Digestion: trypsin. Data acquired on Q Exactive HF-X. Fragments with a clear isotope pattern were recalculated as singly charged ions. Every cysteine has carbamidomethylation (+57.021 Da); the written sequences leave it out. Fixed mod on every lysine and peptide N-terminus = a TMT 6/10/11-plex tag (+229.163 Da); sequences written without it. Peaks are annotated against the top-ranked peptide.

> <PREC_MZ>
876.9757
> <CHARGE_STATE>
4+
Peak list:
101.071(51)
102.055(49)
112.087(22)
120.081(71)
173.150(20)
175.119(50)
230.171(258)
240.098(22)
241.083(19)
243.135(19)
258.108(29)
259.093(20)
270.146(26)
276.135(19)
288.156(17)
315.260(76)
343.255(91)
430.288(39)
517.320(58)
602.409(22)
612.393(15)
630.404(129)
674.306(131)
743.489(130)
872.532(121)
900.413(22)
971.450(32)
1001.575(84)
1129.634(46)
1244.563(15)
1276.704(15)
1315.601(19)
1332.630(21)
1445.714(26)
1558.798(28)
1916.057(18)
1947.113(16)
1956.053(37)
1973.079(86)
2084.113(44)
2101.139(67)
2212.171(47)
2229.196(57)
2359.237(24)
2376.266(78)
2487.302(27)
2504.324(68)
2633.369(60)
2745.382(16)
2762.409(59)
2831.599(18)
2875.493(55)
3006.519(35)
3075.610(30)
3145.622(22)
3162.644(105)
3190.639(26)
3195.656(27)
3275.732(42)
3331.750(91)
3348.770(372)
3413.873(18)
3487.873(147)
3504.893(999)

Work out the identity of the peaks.
175.119 y1 +R | 674.306 y6 | 1332.630 y12 | 1445.714 y13 +L | 1558.798 y14 +L | 1916.057 y15 +K | 1973.079 y16 +G | 2101.139 y17 +Q | 2229.196 y18 +Q | 2376.266 y19 +F | 2504.324 y20 +Q | 2633.369 y21 +E | 2762.409 y22 +E | 2875.493 y23 +L | 3075.610 y25 +SL | 3162.644 y26 +S | 343.255 b1 +I | 430.288 b2 +S | 517.320 b3 +S | 630.404 b4 +L | 743.489 b5 +L | 872.532 b6 +E | 1001.575 b7 +E | 1129.634 b8 +Q | 1276.704 b9 +F | 1947.113 b13 | 2831.599 b21 | 900.413 y8-NH3 | 971.450 y9-NH3 | 1244.563 y11-NH3 | 1315.601 y12-NH3 | 1956.053 y16-NH3 | 2084.113 y17-NH3 | 2212.171 y18-NH3 | 2359.237 y19-NH3 | 2487.302 y20-NH3 | 2745.382 y22-NH3 | 3145.622 y26-NH3 | 612.393 b4-H2O | 315.260 a1 | 602.409 a4 | 3504.893 p | 240.098 internal-EQ-H2O | 241.083 internal-EE-H2O | 243.135 internal-LE | 258.108 internal-EQ | 259.093 internal-EE | 270.146 internal-SSL-H2O | 276.135 internal-QF | 288.156 internal-SSL | 101.071 Imm-Q | 102.055 Imm-E | 112.087 Imm-R-NH3 | 120.081 Imm-F | 230.171 cleaved tag

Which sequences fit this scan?
ISSLLEEQFQQGKLLACIASRPGQCGR
Reliability: 99%